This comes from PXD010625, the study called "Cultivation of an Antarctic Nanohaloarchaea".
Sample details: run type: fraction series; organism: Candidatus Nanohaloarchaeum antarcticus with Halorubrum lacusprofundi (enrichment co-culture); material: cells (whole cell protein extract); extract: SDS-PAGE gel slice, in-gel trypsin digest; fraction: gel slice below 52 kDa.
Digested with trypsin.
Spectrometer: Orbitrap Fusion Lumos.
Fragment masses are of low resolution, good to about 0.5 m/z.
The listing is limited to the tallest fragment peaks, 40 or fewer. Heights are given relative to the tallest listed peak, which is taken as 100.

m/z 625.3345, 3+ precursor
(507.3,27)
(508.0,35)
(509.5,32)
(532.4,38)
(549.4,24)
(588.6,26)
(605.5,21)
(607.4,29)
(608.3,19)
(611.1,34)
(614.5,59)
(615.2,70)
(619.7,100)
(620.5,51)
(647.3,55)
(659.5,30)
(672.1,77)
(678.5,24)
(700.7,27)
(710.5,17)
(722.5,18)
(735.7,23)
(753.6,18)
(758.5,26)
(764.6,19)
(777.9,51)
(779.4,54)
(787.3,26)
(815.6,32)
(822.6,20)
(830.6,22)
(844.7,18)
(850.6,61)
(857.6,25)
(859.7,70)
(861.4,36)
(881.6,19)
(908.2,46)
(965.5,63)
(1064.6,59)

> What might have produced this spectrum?
1. RYPDDVDRVVAIATAGR (secure)

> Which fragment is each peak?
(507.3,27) y10++
(508.0,35) unknown
(509.5,32) b8++
(532.4,38) b4
(549.4,24) unknown
(588.6,26) unknown
(605.5,21) y12-H2O++
(607.4,29) unknown
(608.3,19) unknown
(611.1,34) unknown
(614.5,59) y12++
(615.2,70) unknown
(619.7,100) prec-H2O+++
(620.5,51) unknown
(647.3,55) b5
(659.5,30) y7
(672.1,77) y13++
(678.5,24) unknown
(700.7,27) b12++
(710.5,17) unknown
(722.5,18) unknown
(735.7,23) unknown
(753.6,18) unknown
(758.5,26) y8
(764.6,19) unknown
(777.9,51) y15++
(779.4,54) unknown
(787.3,26) unknown
(815.6,32) unknown
(822.6,20) unknown
(830.6,22) unknown
(844.7,18) unknown
(850.6,61) b16++
(857.6,25) y9
(859.7,70) y16++
(861.4,36) b7
(881.6,19) unknown
(908.2,46) unknown
(965.5,63) unknown
(1064.6,59) unknown

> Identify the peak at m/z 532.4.
mz=532.4; ion=b4; description=the first 4 residues (RYPD), charge 1+

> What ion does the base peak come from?
That peak, m/z 619.7, is prec-H2O+++: the whole peptide after loss of water.